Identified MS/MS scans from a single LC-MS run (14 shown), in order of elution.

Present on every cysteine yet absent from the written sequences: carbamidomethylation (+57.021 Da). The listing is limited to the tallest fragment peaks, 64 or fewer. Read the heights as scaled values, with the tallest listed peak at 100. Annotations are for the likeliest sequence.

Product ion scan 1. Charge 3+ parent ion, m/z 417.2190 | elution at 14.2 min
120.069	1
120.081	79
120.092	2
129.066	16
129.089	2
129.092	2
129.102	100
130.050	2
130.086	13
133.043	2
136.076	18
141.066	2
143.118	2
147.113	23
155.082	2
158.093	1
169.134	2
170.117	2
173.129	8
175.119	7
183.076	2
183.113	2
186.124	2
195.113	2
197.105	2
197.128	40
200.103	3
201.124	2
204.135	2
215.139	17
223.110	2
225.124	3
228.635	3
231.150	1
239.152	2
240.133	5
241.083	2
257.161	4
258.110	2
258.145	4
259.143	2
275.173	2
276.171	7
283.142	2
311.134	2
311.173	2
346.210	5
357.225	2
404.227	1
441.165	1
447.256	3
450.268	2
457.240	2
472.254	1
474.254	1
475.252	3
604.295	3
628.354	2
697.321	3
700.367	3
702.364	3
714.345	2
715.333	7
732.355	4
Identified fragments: 147.113 (y_1); 275.173 (y_2); 346.210 (y_3); 475.252 (y_4); 604.295 (y_5); 732.355 (y_6); 129.102 (y_1-H2O); 130.086 (y_1-NH3); 257.161 (y_2-H2O); 258.145 (y_2-NH3); 457.240 (y_4-H2O); 714.345 (y_6-H2O); 715.333 (y_6-NH3); 225.124 (b_2-H2O); 215.139 (a_2); 404.227 (internal FKQ); 120.081 (imm(F))
Call: EIFKQEEAQK 99%

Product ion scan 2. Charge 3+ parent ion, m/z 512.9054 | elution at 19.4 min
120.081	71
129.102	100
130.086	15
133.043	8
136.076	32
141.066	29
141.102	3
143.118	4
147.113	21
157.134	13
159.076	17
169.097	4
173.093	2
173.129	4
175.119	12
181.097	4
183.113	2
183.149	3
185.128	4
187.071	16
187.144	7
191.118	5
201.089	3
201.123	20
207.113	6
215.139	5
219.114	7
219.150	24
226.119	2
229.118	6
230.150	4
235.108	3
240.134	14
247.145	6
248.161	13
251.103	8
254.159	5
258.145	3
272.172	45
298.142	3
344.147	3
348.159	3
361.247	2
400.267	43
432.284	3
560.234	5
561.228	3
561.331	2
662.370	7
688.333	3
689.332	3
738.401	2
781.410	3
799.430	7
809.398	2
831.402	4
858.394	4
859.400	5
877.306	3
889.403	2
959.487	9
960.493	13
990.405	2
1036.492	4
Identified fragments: 147.113 (y_1); 248.161 (y_2); 361.247 (y_3); 432.284 (y_4); 561.331 (y_5); 662.370 (y_6); 799.430 (y_7); 187.071 (b_2); 129.102 (y_1-H2O); 130.086 (y_1-NH3); 230.150 (y_2-H2O); 781.410 (y_7-H2O); 560.234 (b_5-H2O); 159.076 (a_2); 344.147 (internal DID); 133.043 (imm(C(cam))); 136.076 (imm(Y))
Call: ADIDYCHTEALTK 99%

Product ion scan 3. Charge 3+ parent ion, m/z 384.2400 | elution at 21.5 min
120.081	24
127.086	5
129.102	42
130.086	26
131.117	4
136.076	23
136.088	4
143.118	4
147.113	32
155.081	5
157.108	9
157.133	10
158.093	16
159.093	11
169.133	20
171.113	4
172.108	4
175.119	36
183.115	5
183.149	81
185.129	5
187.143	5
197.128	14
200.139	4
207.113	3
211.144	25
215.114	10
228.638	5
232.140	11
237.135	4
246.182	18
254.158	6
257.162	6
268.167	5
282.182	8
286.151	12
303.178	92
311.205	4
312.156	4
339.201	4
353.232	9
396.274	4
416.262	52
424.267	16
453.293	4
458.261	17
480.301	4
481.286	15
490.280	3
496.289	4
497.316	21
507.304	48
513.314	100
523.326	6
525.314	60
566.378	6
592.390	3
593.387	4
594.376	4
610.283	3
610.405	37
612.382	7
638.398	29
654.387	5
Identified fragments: 175.119 (y_1); 232.140 (y_2); 303.178 (y_3); 416.262 (y_4); 513.314 (y_5); 257.162 (y_5 2+); 254.158 (b_2); 353.232 (b_3); 424.267 (b_4); 525.314 (b_5); 638.398 (b_6); 157.108 (y_1-H2O); 158.093 (y_1-NH3); 215.114 (y_2-NH3); 286.151 (y_3-NH3); 496.289 (y_5-NH3); 237.135 (b_2-NH3); 507.304 (b_5-H2O); 396.274 (a_4); 497.316 (a_5); 610.405 (a_6); 143.118 (internal VA-CO); 157.133 (internal IA-CO); 169.133 (internal PV-CO); 171.113 (internal VA); 183.149 (internal LP-CO); 185.129 (internal IA); 197.128 (internal PV); 211.144 (internal LP); 268.167 (internal PVA); 282.182 (internal PIA); 339.201 (internal PIAG)
Call: RPVATLPIAGR 99%

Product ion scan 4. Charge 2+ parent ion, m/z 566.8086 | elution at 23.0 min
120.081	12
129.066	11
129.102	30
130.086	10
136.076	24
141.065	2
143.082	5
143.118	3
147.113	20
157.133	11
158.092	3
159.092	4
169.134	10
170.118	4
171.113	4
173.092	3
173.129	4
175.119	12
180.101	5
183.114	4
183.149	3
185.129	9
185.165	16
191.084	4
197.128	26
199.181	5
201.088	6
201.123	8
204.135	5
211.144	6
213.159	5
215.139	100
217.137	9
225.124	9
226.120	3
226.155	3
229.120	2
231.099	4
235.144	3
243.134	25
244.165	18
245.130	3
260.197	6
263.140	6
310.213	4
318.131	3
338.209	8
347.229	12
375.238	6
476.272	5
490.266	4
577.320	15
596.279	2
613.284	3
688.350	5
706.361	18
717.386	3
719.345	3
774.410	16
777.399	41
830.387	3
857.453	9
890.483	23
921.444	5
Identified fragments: 147.113 (y_1); 260.197 (y_2); 347.229 (y_3); 476.272 (y_4); 577.320 (y_5); 706.361 (y_6); 777.399 (y_7); 890.483 (y_8); 243.134 (b_2); 129.102 (y_1-H2O); 130.086 (y_1-NH3); 688.350 (y_6-H2O); 225.124 (b_2-H2O); 338.209 (b_3-H2O); 215.139 (a_2); 157.133 (internal IA-CO); 173.092 (internal AE-CO); 173.129 (internal SL-CO); 183.114 (internal SL-H2O); 185.129 (internal IA); 201.088 (internal AE); 201.123 (internal SL); 231.099 (internal ET); 318.131 (internal TES)
Call: EIIAETESLK 99%

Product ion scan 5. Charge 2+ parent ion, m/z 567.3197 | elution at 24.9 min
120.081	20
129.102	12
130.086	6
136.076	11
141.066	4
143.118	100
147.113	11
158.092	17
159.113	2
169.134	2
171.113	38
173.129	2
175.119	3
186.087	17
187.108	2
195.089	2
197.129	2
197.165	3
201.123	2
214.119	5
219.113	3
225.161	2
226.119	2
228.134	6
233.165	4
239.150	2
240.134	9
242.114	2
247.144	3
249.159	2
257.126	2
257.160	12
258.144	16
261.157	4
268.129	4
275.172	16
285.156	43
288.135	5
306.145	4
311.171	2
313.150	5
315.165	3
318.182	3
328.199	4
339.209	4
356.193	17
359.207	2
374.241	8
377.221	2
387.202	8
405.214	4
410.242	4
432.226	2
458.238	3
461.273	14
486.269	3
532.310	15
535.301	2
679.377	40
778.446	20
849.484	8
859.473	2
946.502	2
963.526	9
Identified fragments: 147.113 (y_1); 275.172 (y_2); 374.241 (y_3); 461.273 (y_4); 532.310 (y_5); 679.377 (y_6); 778.446 (y_7); 849.484 (y_8); 963.526 (y_9); 171.113 (b_2); 285.156 (b_3); 356.193 (b_4); 859.473 (b_9); 129.102 (y_1-H2O); 130.086 (y_1-NH3); 258.144 (y_2-NH3); 946.502 (y_9-NH3); 268.129 (b_3-NH3); 143.118 (a_2); 257.160 (a_3); 328.199 (a_4); 158.092 (internal NA-CO); 159.113 (internal SV-CO); 186.087 (internal NA); 187.108 (internal SV); 214.119 (internal VN); 219.113 (internal FA); 228.134 (internal VQ); 247.144 (internal VF); 288.135 (internal FAS-H2O); 306.145 (internal FAS); 315.165 (internal SVQ); 318.182 (internal AVF); 405.214 (internal VFAS); 432.226 (internal NAVF); 120.081 (imm(F))
Call: AVNAVFASVQK 99%

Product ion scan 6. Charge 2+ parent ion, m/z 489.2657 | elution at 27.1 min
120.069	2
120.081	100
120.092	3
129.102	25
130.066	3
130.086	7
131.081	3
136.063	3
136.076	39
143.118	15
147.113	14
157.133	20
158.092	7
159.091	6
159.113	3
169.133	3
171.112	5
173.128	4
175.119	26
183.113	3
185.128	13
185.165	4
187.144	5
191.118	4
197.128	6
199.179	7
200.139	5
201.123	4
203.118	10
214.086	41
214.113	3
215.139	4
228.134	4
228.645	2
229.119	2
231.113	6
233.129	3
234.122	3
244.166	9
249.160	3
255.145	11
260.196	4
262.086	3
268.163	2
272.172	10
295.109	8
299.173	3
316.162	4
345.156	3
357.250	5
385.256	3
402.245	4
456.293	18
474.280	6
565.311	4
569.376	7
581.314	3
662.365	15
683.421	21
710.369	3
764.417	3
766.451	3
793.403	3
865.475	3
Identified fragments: 175.119 (y_1); 272.172 (y_2); 385.256 (y_3); 456.293 (y_4); 569.376 (y_5); 683.421 (y_6); 295.109 (b_2); 158.092 (y_1-NH3); 255.145 (y_2-NH3); 231.113 (b_2-CH4SO); 345.156 (b_3-CH4SO); 299.173 (internal NIA); 120.081 (imm(F))
Call: FM(ox)NIALPR 99%

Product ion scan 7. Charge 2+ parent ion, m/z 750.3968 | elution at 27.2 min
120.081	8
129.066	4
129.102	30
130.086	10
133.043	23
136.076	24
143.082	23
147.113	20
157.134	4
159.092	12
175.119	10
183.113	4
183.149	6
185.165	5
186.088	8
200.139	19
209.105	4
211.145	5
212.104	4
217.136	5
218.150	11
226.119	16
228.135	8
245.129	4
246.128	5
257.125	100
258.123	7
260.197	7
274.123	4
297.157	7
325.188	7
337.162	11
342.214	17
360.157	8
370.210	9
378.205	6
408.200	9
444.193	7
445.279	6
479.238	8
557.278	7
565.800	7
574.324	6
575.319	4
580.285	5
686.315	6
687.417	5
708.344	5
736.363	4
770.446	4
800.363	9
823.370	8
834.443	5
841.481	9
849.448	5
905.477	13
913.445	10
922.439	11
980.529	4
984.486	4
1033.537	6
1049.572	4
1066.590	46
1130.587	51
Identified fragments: 147.113 (y_1); 218.150 (y_2); 445.279 (y_4); 574.324 (y_5); 834.443 (y_7); 905.477 (y_8); 1033.537 (y_9); 1130.587 (y_10); 565.800 (y_10 2+); 143.082 (b_2); 257.125 (b_3); 370.210 (b_4); 129.102 (y_1-H2O); 130.086 (y_1-NH3); 200.139 (y_2-H2O); 770.446 (y_7-CH4SO); 841.481 (y_8-CH4SO); 1066.590 (y_10-CH4SO); 342.214 (a_4); 297.157 (internal PQA); 325.188 (internal NLP); 444.193 (internal PQAM(ox)); 557.278 (internal PQAM(ox)I); 686.315 (internal PQAM(ox)IE)
Call: AANLPQAM(ox)IENIAK 99%

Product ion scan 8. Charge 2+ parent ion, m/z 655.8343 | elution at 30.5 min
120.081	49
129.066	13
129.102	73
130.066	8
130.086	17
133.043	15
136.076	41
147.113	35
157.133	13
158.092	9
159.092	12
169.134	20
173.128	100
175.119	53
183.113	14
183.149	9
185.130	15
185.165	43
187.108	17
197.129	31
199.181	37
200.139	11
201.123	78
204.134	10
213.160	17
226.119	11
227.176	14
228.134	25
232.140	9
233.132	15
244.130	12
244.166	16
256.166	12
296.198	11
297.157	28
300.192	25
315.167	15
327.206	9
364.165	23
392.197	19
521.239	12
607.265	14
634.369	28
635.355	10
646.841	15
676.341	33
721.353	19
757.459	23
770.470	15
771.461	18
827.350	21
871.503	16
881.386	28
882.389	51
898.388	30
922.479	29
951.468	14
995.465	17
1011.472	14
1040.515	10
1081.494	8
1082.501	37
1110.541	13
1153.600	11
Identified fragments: 147.113 (y_1); 204.134 (y_2); 364.165 (y_3); 607.265 (y_5); 827.350 (y_7); 898.388 (y_8); 1011.472 (y_9); 1110.541 (y_10); 201.123 (b_2); 300.192 (b_3); 129.102 (y_1-H2O); 130.086 (y_1-NH3); 187.108 (y_2-NH3); 183.113 (b_2-H2O); 173.128 (a_2); 133.043 (imm(C(cam))); 136.076 (imm(Y)); 159.092 (imm(W))
Call: TVVIAGYGWCGK 99%
Apparently also in the isolation window: AGVSICSLENMK/2 at m/z 654.82, with 129.066 (b_2); 228.134 (b_3); 315.167 (b_4); 392.197 (y_3); 521.239 (y_4); 721.353 (y_6); 881.386 (y_7)

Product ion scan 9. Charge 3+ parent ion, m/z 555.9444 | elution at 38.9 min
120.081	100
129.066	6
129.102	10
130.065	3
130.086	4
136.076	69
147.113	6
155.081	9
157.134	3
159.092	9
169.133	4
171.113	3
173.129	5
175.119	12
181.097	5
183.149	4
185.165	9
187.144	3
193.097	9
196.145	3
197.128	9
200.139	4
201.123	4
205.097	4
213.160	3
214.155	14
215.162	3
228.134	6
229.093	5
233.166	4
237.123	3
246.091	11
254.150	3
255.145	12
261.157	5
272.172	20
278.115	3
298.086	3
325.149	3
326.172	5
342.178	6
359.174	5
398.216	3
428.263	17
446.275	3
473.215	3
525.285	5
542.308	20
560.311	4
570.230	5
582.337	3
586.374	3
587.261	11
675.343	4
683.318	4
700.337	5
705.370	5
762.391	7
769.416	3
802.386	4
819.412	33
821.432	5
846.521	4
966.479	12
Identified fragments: 175.119 (y_1); 272.172 (y_2); 428.263 (y_4); 542.308 (y_5); 705.370 (y_6); 762.391 (y_7); 819.412 (y_8); 966.479 (y_9); 246.091 (b_2); 359.174 (b_3); 473.215 (b_4); 587.261 (b_5); 255.145 (y_2-NH3); 802.386 (y_8-NH3); 570.230 (b_5-NH3); 683.318 (b_6-NH3); 169.133 (internal VP-CO); 197.128 (internal VP); 200.139 (internal NL-CO); 205.097 (internal FG); 228.134 (internal NL); 229.093 (internal NN); 254.150 (internal GVP); 278.115 (internal YN); 342.178 (internal NLN); 120.081 (imm(F)); 136.076 (imm(Y))
Call: MNLNNLFGGYNGVPR 99%

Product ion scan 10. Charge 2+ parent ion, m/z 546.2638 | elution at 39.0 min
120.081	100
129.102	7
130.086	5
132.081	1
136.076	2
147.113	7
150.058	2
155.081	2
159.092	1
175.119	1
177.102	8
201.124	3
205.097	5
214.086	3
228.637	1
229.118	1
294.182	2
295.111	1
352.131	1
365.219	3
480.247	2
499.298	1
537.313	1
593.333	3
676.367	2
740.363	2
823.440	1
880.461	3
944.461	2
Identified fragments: 147.113 (y_1); 294.182 (y_2); 365.219 (y_3); 480.247 (y_4); 593.333 (y_5); 740.363 (y_6); 944.461 (y_8); 205.097 (b_2); 129.102 (y_1-H2O); 130.086 (y_1-NH3); 676.367 (y_6-CH4SO); 823.440 (y_7-CH4SO); 880.461 (y_8-CH4SO); 177.102 (a_2); 201.124 (internal LD-CO); 229.118 (internal LD); 295.111 (internal FM(ox)); 352.131 (internal GFM(ox)); 120.081 (imm(F))
Call: FGFM(ox)LDAFK 99%

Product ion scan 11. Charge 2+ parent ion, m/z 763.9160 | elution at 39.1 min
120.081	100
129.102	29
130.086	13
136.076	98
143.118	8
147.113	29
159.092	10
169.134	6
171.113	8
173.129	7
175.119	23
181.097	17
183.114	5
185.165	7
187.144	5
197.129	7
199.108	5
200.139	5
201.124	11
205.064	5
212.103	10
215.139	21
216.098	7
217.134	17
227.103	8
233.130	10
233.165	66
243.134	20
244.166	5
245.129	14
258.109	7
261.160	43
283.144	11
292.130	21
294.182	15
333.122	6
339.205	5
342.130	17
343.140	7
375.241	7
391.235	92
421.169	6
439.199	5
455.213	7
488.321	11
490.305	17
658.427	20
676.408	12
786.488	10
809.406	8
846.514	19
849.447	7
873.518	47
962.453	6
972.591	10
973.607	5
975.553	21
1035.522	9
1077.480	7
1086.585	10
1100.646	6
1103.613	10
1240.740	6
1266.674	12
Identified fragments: 147.113 (y_1); 294.182 (y_2); 391.235 (y_3); 490.305 (y_4); 676.408 (y_6); 846.514 (y_8); 975.553 (y_9); 1103.613 (y_10); 1266.674 (y_11); 261.160 (b_2); 129.102 (y_1-H2O); 130.086 (y_1-NH3); 1086.585 (y_10-NH3); 233.165 (a_2); 143.118 (internal GL-CO); 169.134 (internal VP-CO); 171.113 (internal GL); 173.129 (internal LS-CO); 183.114 (internal LS-H2O); 197.129 (internal VP); 201.124 (internal LS); 217.134 (internal PF-CO); 245.129 (internal PF); 258.109 (internal QE); 292.130 (internal YQ); 421.169 (internal YQE); 439.199 (internal FYQ); 120.081 (imm(F)); 136.076 (imm(Y))
Call: IFYQEGLSVVPFK 99%

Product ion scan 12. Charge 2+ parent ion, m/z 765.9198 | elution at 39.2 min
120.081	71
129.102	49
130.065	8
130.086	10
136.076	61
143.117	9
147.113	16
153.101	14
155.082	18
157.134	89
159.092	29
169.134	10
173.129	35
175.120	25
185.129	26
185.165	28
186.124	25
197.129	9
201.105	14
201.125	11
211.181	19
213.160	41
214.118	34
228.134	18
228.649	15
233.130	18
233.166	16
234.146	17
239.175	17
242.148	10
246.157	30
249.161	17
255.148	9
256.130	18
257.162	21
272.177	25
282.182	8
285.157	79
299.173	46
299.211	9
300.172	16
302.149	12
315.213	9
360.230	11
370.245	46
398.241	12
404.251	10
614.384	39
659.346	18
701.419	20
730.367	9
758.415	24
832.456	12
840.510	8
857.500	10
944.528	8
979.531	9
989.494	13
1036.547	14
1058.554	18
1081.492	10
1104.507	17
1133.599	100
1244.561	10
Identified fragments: 147.113 (y_1); 234.146 (y_2); 404.251 (y_4); 614.384 (y_6); 701.419 (y_7); 832.456 (y_8); 979.531 (y_9); 1036.547 (y_10); 1133.599 (y_11); 185.129 (b_2); 242.148 (b_3); 299.173 (b_4); 398.241 (b_5); 129.102 (y_1-H2O); 130.086 (y_1-NH3); 157.134 (a_2); 370.245 (a_5); 214.118 (internal GGV); 228.134 (internal IGG); 302.149 (internal PGF); 120.081 (imm(F))
Call: AIGGVPGFMSPIGLSK 99%

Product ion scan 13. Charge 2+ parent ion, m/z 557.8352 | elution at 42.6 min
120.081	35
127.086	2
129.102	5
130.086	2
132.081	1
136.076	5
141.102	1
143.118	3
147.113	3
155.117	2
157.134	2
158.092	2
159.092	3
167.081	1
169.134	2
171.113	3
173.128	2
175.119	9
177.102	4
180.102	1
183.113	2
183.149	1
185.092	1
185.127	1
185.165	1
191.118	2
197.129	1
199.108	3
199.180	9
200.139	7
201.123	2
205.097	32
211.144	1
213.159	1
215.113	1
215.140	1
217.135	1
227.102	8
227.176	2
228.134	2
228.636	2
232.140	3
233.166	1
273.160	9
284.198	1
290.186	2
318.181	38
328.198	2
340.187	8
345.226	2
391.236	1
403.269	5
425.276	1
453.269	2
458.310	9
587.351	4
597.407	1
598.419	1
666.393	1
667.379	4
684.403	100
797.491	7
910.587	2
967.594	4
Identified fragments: 175.119 (y_1); 232.140 (y_2); 345.226 (y_3); 458.310 (y_4); 587.351 (y_5); 684.403 (y_6); 797.491 (y_7); 967.594 (y_9); 205.097 (b_2); 318.181 (b_3); 158.092 (y_1-NH3); 215.113 (y_2-NH3); 328.198 (y_3-NH3); 666.393 (y_6-H2O); 667.379 (y_6-NH3); 177.102 (a_2); 290.186 (a_3); 143.118 (internal GL-CO); 171.113 (internal GL); 183.149 (internal IP-CO); 199.108 (internal PE-CO); 199.180 (internal LI-CO); 211.144 (internal IP); 227.102 (internal PE); 227.176 (internal LI); 284.198 (internal GLI); 340.187 (internal IPE); 453.269 (internal LIPE); 120.081 (imm(F))
Call: FGLIPEIIGR 98%

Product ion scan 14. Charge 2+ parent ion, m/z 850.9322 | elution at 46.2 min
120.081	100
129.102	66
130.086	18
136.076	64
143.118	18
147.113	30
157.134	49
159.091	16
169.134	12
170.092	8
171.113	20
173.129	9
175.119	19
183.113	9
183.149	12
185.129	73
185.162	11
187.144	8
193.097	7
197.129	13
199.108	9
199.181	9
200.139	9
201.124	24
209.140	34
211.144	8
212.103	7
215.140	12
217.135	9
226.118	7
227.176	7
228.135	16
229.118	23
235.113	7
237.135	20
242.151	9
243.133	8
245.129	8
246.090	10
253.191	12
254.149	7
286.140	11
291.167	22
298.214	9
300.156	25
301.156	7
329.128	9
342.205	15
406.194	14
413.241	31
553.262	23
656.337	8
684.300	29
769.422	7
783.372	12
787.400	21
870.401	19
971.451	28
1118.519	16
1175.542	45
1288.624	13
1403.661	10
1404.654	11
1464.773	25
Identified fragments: 147.113 (y_1); 291.167 (y_3); 406.194 (y_4); 553.262 (y_5); 684.300 (y_6); 783.372 (y_7); 870.401 (y_8); 971.451 (y_9); 1118.519 (y_10); 1175.542 (y_11); 1288.624 (y_12); 1403.661 (y_13); 185.129 (b_2); 298.214 (b_3); 413.241 (b_4); 129.102 (y_1-H2O); 130.086 (y_1-NH3); 157.134 (a_2); 143.118 (internal LG-CO); 171.113 (internal LG); 201.124 (internal LD-CO); 229.118 (internal LD); 286.140 (internal DLG); 300.156 (internal ALD); 342.205 (internal LDL); 120.081 (imm(F)); 1404.654 (y_13 isotope)
Call: LALDLGFTSVMFDGSK 99%

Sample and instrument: The digesting enzyme was trypsin. Spectra were recorded on Q Exactive HF using HCD fragmentation.